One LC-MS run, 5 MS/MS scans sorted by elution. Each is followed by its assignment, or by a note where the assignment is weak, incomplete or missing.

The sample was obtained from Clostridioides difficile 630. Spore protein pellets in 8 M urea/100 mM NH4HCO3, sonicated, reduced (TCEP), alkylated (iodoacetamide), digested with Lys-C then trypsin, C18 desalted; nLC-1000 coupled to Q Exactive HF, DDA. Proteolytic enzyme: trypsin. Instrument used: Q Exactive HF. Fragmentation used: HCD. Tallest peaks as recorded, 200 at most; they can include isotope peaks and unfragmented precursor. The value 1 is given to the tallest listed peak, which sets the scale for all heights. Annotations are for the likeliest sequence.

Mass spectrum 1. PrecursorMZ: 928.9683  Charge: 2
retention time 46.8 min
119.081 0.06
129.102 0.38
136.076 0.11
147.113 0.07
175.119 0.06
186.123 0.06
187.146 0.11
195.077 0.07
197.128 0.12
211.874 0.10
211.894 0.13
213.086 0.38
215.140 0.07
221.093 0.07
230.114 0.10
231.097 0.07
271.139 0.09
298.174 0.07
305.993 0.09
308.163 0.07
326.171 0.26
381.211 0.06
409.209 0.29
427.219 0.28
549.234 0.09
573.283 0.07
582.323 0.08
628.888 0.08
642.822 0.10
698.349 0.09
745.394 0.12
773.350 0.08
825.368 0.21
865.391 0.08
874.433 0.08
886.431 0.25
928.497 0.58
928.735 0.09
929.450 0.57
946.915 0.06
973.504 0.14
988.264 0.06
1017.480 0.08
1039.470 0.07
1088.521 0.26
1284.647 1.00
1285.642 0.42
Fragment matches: y1 +K (147.113); y4 +K[+57.0215]YS (582.323); y5 +Y (745.394); y6 +E (874.433); y7 +V (973.504); y8 +D (1088.521); y10 +PV (1284.647); y10^2+ (642.822); b2 +ET (231.097); b5 +ITQ (573.283); y1-H2O (129.102); y11-NH3^2+ (698.349); b2-H2O (213.086); b3-H2O (326.171); b4-H2O (427.219); int(TI-CO) (187.146); int(PV) (197.128); int(TI) (215.140); int(TQ) (230.114); imm Y (136.076); y10 isotope (1285.642)
Sequence: ETITQPVDVEYK[+57.0215]YSK, probability 0.70

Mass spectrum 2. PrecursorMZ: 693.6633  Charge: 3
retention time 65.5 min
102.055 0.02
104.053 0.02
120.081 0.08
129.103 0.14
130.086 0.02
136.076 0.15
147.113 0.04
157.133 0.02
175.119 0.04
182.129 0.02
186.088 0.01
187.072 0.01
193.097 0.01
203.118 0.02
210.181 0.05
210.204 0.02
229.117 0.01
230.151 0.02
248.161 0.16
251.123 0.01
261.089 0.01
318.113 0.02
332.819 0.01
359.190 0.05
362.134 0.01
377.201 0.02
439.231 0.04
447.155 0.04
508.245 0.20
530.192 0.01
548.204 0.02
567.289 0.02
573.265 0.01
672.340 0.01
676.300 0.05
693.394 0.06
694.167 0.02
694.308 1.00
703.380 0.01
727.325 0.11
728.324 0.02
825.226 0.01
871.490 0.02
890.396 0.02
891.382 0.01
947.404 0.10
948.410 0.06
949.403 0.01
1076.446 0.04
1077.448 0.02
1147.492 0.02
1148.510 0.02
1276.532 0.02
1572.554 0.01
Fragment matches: y1 +R (175.119); y3 +YT (439.231); y4 +Q (567.289); y5 +C[+57.0215] (727.325); y6 +Y (890.396); y7 +G (947.404); y8 +E (1076.446); y9 +A (1147.492); y10 +E (1276.532); b7 (703.380); b6-NH3 (573.265); a2 (157.133); imm E (102.055); imm Y (136.076); y5 isotope (728.324); y7 isotope (948.410); y8 isotope (1077.448)
Sequence: IAYNAGLVEAEGYC[+57.0215]QYTR with an M+1 precursor, probability 0.99

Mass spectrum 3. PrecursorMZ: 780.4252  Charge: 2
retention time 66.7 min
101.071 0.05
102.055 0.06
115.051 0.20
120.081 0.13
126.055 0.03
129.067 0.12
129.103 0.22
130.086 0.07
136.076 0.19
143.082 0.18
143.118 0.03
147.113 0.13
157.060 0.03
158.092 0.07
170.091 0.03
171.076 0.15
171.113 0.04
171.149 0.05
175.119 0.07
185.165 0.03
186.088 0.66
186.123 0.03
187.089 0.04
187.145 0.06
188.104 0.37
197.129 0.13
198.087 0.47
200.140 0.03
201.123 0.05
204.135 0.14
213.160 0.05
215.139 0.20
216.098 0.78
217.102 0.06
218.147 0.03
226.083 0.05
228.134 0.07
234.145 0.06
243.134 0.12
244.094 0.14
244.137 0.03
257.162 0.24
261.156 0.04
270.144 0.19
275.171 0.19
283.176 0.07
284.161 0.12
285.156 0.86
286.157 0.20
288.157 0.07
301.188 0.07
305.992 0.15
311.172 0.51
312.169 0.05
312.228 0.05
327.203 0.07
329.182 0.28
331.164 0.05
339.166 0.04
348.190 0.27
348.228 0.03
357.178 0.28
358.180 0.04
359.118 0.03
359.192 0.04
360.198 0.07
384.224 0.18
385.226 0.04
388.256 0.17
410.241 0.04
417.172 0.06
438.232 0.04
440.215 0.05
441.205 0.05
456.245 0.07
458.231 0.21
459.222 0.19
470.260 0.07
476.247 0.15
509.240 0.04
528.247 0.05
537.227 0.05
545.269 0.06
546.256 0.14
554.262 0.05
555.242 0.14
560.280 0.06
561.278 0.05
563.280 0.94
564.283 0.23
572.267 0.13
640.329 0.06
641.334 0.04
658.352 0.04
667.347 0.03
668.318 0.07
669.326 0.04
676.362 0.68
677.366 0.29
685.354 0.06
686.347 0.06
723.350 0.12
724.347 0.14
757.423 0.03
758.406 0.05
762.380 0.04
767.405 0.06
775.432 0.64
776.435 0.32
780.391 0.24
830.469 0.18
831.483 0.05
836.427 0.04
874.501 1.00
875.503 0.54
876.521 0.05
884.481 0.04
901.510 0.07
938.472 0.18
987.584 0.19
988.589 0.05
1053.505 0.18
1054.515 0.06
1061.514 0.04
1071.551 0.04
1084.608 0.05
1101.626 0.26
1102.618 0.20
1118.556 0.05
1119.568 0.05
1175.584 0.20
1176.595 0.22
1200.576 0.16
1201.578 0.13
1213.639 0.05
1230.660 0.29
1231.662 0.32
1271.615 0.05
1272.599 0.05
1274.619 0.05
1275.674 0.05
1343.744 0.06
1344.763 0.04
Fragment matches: y1 +K (147.113); y2 +S (234.145); y3 +N (348.190); y4 +Q (476.247); y5 +S (563.280); y6 +L (676.362); y7 +V (775.432); y8 +V (874.501); y9 +I (987.584); y10 +N (1101.626); y11 +E (1230.660); y12 +I (1343.744); b2 +NT (216.098); b3 +I (329.182); b5 +EN (572.267); b6 +I (685.354); y1-H2O (129.103); y1-NH3 (130.086); y3-NH3 (331.164); y4-NH3 (459.222); y5-H2O (545.269); y5-NH3 (546.256); y6-H2O (658.352); y7-H2O (757.423); y7-NH3 (758.406); y10-NH3 (1084.608); y11-NH3 (1213.639); b2-H2O (198.087); b3-H2O (311.172); b4-H2O (440.215); b5-H2O (554.262); b5-NH3 (555.242); b6-H2O (667.347); a2 (188.104); a3 (301.188); int(IV-CO) (185.165); int(TI-CO) (187.145); int(TI-H2O) (197.129); int(NI-CO) (200.140); int(LS) (201.123); int(IV) (213.160); int(TI) (215.139); int(EN-H2O) (226.083); int(NI) (228.134); int(IE) (243.134); int(EN) (244.094); int(IVV) (312.228); int(NIV) (327.203); int(IEN-H2O) (339.166); int(IEN) (357.178); int(SQNS) (417.172); int(ENIV) (456.245); int(IENI) (470.260); imm Q (101.071); imm E (102.055); b2 isotope (217.102); int(IE) isotope (244.137); int(IEN) isotope (358.180); y5 isotope (564.283); y6 isotope (677.366); y7 isotope (776.435); y8 isotope (875.503); y9 isotope (988.589); y11 isotope (1231.662)
Sequence: NTIENIVVLSQNSK with an M+1 precursor, probability 0.99

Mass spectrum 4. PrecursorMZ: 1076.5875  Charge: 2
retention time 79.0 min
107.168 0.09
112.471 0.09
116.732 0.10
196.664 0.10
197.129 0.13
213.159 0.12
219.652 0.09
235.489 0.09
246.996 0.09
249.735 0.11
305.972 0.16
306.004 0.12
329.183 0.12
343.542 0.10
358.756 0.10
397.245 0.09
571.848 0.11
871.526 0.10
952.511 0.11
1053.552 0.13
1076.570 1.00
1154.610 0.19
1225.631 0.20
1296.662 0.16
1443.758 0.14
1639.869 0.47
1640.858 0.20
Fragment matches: y9 (952.511); y10 +T (1053.552); y11 +T (1154.610); y12 +A (1225.631); y13 +A (1296.662); y14 +F (1443.758); y16 +PV (1639.869); b2 +VL (213.159); int(PV) (197.129)
Sequence: VLASAAPVFAATTGTQGYTVVK, probability 0.90

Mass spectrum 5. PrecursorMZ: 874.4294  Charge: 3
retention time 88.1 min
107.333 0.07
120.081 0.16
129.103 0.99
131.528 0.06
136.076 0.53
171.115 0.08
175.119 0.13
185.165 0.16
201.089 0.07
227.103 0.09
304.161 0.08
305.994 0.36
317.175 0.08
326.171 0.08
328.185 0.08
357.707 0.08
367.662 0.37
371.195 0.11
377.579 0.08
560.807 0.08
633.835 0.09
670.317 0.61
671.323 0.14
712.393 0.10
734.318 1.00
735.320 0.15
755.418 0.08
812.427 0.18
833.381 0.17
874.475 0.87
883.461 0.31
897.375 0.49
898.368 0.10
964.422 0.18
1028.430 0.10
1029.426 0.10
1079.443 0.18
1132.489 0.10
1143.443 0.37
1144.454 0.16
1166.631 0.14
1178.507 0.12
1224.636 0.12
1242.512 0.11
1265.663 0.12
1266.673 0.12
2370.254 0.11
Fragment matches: y1 +R (175.119); y2 +E (304.161); y6 (734.318); y6^2+ (367.662); y7 +Y (897.375); y9 +DM (1143.443); y10 +V (1242.512); b12 (1265.663); y6-CH4SO (670.317); y7-CH4SO (833.381); y8-CH4SO (964.422); y9-CH4SO (1079.443); y10-CH4SO (1178.507); a2 (185.165); int(LVD) (328.185); imm Y (136.076); y6-CH4SO isotope (671.323); y6 isotope (735.320); y9 isotope (1144.454); b12 isotope (1266.673)
Sequence: VIKPGDNIEVAELVDMYPM[+15.9949]GEER with an M+1 precursor, probability 0.85